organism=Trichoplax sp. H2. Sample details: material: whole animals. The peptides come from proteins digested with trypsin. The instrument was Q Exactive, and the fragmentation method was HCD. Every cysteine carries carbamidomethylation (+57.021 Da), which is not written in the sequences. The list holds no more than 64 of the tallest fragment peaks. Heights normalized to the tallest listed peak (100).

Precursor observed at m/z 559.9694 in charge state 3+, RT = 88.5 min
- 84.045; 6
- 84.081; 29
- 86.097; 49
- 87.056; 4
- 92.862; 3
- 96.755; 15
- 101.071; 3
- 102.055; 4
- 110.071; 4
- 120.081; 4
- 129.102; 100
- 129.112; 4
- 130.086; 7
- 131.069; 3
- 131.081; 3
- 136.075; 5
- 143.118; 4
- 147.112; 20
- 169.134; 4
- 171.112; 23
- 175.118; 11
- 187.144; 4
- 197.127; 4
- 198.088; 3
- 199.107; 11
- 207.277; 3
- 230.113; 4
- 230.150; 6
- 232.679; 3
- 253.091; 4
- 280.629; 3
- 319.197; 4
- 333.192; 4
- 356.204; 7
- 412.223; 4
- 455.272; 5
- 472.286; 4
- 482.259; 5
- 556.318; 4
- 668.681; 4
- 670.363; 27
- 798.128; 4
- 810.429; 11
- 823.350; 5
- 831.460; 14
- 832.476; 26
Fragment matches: 147.112 is y1, 319.197 is y3, 482.259 is y4, 810.429 is y7, 356.204 is b3, 455.272 is b4, 556.318 is b5, 670.363 is b6, 129.102 is y1-18, 130.086 is y1-17, 230.150 is y2-18, 129.112 is a1, 84.045 is immonium Q-17, 84.081 is immonium K-17, 86.097 is immonium L/I, 87.056 is immonium N, 101.071 is immonium Q, 136.075 is immonium Y
Peptide call: RQAVTNPTNTLYATK
Match confidence: 99%
Not ruled out: -
Chemical formula: C72H120N22O24; Calculated mass: 1676.8846 Da; Precursor error: +1.1 ppm; Intensity explained: 62%; Measured neutral mass: 1676.886 Da; Order not fixed by the main ion series: R1-A3, P7-T8, N9-L11, A13-T14